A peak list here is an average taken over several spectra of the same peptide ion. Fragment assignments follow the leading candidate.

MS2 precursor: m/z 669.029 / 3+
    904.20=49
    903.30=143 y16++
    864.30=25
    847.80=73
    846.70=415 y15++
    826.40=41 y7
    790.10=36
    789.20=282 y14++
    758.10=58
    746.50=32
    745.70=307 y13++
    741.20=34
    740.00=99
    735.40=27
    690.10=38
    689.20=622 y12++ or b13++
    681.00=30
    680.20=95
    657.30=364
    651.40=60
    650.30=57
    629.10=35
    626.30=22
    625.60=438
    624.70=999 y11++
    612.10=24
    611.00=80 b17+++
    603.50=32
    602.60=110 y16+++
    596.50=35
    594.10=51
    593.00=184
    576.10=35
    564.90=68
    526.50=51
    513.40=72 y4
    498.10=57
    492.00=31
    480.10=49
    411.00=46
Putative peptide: EAIDSIEPPARPTDKPLR, probability 99%
Molecular formula: C87H145N25O29 | Matched intensity: 58% | Bond coverage: 8 of 17 | Order not fixed by the main ion series: E1-A2, I6-E7, P8-R11, P12-D14, K15-L17

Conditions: The sample was obtained from Schizosaccharomyces pombe. These are CID spectra. The fragment scans are low resolution (about ±0.5 m/z).